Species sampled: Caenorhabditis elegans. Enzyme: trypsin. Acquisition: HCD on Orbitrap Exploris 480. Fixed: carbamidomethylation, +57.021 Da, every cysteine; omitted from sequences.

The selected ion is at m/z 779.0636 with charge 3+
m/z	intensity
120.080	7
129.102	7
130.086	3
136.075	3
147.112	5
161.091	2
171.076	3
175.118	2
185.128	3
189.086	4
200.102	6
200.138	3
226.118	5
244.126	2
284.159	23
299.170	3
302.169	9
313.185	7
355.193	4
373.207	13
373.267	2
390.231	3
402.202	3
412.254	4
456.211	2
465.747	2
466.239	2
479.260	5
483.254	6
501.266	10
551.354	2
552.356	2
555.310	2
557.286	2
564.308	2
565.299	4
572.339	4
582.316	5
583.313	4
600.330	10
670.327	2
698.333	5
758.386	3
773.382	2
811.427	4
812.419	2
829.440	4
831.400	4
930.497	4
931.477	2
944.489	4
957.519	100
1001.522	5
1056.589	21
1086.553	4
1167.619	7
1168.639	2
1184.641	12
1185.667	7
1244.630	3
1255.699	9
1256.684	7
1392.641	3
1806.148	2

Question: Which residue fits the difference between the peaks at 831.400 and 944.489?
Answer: Gap 113.089: leucine or isoleucine (L/I), residue mass 113.084.

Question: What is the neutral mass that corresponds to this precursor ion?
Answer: With 1.00728 as the proton mass, (m/z − 1.00728) × 3 = 2334.169 Da.

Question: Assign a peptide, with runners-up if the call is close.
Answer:
1. DKLNNM(+15.99)VLFDQATYDKLYK, 0.90

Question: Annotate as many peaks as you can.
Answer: imm F 120.080, y1-H2O 129.102, y1-NH3 130.086, imm Y 136.075, y1 147.112, b2-H2O 226.118, b2 244.126, y7 2+ 465.747, y8 2+ 501.266, y4 551.354, y9 2+ 565.299, parent-NH3 3+ 773.382, y6-H2O 811.427, y6-NH3 812.419, y6 829.440, b7 831.400, y7 930.497, b8 944.489, y8 1001.522, y10 1244.630

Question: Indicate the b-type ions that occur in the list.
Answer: b2, b7 and b8.